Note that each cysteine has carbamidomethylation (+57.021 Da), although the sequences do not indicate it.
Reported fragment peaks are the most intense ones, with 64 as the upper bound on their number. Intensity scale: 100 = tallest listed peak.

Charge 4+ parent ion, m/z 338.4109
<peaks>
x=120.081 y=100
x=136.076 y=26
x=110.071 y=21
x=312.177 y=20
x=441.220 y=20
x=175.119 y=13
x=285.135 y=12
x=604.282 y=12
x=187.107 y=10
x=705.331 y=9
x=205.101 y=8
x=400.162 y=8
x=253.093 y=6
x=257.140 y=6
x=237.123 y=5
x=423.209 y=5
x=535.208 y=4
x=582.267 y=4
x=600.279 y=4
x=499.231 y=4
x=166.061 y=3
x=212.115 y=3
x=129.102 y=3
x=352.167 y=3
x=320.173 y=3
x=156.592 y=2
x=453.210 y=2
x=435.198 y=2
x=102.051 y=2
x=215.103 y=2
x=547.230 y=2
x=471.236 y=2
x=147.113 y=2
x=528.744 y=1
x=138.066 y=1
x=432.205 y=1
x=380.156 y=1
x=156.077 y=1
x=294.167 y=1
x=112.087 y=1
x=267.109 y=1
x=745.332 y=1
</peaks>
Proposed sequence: FFHDVTYEHR
Match confidence: secure, 99%
PTMs: none
Molecular formula: C63H83N17O17
Calculated monoisotopic mass: 1349.6153 Da
Mass error: -0.6 ppm
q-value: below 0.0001
Organism: Sordaria macrospora
Order not fixed by the main ion series: none
Ion assignments: 175.119 is y1, 312.177 is y2, 156.592 is y2^2+, 441.220 is y3, 604.282 is y4, 705.331 is y5, 528.744 is y8^2+, 432.205 is b3, 547.230 is b4, 294.167 is y2-H2O, 423.209 is y3-H2O, 187.107 is int DV-CO, 215.103 is int DV, 253.093 is int HD, 257.140 is int FH-CO, 267.109 is int EH, 285.135 is int FH, 400.162 is int FHD, 453.210 is int HDVT, 499.231 is int FHDV, 110.071 is imm H, 112.087 is imm R-NH3, 120.081 is imm F, 136.076 is imm Y

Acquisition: organism=Sordaria macrospora. Experimental condition: strain: R19027 (wild type); genotype: wild type; genome: PRJNA391581; material: mycelium; time: 7 days; medium: BMM liquid medium; method: trypsin digestion, pH 8. Peptides were generated by digestion with trypsin.